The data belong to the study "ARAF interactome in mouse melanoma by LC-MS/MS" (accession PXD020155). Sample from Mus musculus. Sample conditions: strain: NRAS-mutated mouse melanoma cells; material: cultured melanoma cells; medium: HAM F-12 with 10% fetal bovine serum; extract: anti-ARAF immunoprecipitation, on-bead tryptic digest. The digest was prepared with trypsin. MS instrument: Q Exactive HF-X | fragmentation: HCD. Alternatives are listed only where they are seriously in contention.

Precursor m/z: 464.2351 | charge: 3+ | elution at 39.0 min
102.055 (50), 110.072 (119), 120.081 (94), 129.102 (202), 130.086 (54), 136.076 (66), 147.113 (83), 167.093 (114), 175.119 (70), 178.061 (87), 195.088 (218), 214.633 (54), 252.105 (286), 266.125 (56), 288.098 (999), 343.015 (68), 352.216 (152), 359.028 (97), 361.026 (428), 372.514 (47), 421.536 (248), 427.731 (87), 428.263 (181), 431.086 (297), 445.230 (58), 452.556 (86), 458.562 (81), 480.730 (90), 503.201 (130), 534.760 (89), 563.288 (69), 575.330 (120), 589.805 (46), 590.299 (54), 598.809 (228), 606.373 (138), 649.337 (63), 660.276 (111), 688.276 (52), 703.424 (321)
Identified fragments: y1 +K (147.113), y5 (606.373), y6 +P (703.424), y6++ (352.216), y10++ (563.288), y11++ +A (598.809), y12+++ +H (445.230), b2 +GH (195.088), b3 +A (266.125), b6++ +VGD(ca) (288.098), b7 +I (688.276), y1-H2O (129.102), y1-NH3 (130.086), y11-H2O++ (589.805), y11-NH3++ (590.299), a2 (167.093), a7 (660.276), prec-NH3+++ (458.562), imm. H (110.072), imm. F (120.081)
Candidates:
1. GHAVGDIPGVRFK and a calcium ion in place of two protons (+37.947 Da), position not fixed by the fragments	strong
Taxon: Mus musculus | Observed mass: 1389.683 Da